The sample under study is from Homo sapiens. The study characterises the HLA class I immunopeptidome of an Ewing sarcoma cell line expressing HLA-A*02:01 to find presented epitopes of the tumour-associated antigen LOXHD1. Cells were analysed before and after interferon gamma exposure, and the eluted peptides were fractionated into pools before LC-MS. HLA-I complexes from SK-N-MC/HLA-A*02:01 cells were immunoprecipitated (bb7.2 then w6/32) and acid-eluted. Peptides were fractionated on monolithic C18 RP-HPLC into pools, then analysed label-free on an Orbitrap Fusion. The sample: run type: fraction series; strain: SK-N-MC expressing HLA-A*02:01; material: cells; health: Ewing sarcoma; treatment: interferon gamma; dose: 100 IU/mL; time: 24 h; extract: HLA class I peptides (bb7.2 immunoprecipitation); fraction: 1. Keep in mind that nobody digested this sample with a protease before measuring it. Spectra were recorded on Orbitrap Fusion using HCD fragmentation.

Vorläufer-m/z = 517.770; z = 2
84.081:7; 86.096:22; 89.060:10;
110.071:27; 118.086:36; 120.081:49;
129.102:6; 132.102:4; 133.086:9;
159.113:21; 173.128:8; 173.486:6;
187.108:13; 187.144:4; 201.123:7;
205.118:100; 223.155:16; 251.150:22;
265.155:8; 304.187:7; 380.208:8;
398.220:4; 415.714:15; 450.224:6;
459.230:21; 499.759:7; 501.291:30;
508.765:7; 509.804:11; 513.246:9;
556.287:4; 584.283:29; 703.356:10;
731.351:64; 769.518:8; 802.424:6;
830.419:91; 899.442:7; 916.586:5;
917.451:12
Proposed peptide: HLFDAFVSV
Match confidence: secure, 99%
Molecular formula: C50H71N11O13
Backbone bonds with an ion: 7 of 8
Protein: DEP domain-containing protein 1B (DEPDC1B, Q8WUY9)
Position in protein: 290-298
Taxon: Homo sapiens
Precursor neutral mass: 1033.525 Da
Order not shown by the fragments: H1-L2
Ions assigned:
immonium L/I: 86.096
immonium H: 110.071
y1: 118.086
immonium F: 120.081
y2-18: 187.108
y2: 205.118
a2: 223.155
b2: 251.150
y3: 304.187
b3-18: 380.208
b3: 398.220
b7(2+): 415.714
b8-18(2+): 450.224
b8(2+): 459.230
p-18(2+): 508.765
b4: 513.246
a5: 556.287
b5: 584.283
a6: 703.356
b6: 731.351
a7: 802.424
b7: 830.419
b8-18: 899.442
b8: 917.451